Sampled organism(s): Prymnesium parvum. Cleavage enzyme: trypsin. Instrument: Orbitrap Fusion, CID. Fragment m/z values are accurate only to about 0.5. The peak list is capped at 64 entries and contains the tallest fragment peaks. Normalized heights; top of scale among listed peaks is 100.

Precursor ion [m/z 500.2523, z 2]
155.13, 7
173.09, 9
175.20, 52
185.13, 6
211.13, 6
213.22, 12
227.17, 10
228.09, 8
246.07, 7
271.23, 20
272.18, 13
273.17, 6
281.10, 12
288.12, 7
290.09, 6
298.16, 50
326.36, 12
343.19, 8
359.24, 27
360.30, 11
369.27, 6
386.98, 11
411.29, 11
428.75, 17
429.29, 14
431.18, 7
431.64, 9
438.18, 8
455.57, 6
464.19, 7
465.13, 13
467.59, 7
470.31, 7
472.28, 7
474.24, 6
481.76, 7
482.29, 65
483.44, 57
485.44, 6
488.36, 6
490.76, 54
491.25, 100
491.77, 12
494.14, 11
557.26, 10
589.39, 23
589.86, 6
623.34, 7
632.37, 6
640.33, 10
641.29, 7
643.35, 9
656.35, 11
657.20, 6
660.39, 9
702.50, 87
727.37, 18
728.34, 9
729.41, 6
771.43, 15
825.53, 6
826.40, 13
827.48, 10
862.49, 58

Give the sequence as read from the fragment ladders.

A precursor at m/z 500.2523 with charge 2+ means a neutral mass of 998.490 Da.

y-ion series, C-terminus onward, starting at 19.018 (water plus a proton):
y1 175.20: +156.18 = R
y2 288.12: +112.92 = L/I
y3 359.24: +71.12 = A
y4 488.36: +129.12 = E
y5 589.39: +101.03 = T
y6 702.50: +113.11 = L/I
y7 862.49: +159.99 = C(+57.02)
From the final y ion to the full peptide (MH+): 137.01 = H

For the b series, read from the N-terminus and start from a proton (1.007):
b2 298.16: +297.15 = maybe C(+57.02) + H; order not shown
b3 411.29: +113.13 = L/I
b5 641.29: +230.00 = maybe D + D, or E + T, or M + V; order not shown
b7 825.53: +184.24 = maybe A + L/I, or P + S; order not shown
The last b ion falls 155.96 short of MH+ minus water, which corresponds to R

HC(+57.02)ITEALR is the matched peptide, and its calculated mass is 998.497 Da. The masses do not tell L from I, so that choice is not read from the ladders.

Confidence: very strong
Assignments: y1 175.20; y2-NH3 271.23; y2 288.12; b2 298.16; y3 359.24; b3 411.29; y4-H2O 470.31; y4 488.36; precursor-H2O++ 491.25; y5 589.39; b5-H2O 623.34; b5 641.29; y6 702.50; b7 825.53; y7 862.49